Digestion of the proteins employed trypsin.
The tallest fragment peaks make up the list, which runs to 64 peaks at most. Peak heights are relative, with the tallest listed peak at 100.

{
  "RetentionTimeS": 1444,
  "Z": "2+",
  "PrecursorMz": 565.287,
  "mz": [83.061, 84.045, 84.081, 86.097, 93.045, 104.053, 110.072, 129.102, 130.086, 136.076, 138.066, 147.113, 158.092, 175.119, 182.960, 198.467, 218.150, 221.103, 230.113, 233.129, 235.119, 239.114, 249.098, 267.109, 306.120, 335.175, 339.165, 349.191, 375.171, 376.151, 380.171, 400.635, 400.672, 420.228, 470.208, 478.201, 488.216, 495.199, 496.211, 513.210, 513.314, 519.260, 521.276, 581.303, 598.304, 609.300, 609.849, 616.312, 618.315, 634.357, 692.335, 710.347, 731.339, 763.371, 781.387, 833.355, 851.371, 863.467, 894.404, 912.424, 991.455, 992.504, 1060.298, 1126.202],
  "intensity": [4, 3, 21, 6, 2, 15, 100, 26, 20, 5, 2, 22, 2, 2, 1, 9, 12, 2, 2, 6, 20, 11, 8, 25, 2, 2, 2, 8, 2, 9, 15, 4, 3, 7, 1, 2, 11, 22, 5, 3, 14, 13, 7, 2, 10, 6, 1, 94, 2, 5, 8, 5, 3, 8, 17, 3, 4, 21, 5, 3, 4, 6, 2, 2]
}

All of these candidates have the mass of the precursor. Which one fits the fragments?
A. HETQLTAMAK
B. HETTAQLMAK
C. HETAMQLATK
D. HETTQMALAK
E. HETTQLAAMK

Final answer: A, HETQLTAMAK.

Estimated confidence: confident, 99%
Fragment matches:
* 147.113 = y1 +K
* 218.150 = y2 +A
* 349.191 = y3 +M
* 420.228 = y4 +A
* 521.276 = y5 +T
* 634.357 = y6 +L
* 863.467 = y8 +TQ
* 992.504 = y9 +E
* 267.109 = b2 +HE
* 496.211 = b4 +TQ
* 609.300 = b5 +L
* 710.347 = b6 +T
* 781.387 = b7 +A
* 912.424 = b8 +M
* 129.102 = y1-H2O
* 130.086 = y1-NH3
* 249.098 = b2-H2O
* 478.201 = b4-H2O
* 692.335 = b6-H2O
* 763.371 = b7-H2O
* 239.114 = a2
* 581.303 = a5
* 230.113 = internal-TQ
* 375.171 = internal-TAMA
* 84.045 = Imm-E-H2O
* 84.081 = Imm-K-NH3
* 86.097 = Imm-L/I
* 104.053 = Imm-M
* 110.072 = Imm-H
Apparently also in the isolation window: HPYDPPSGMK (2+, m/z 564.76): b2 235.119, y3 335.175, b4 513.210, y5 519.260, y6 616.312, y7 731.339, b8 851.371, y8 894.404, y9 991.455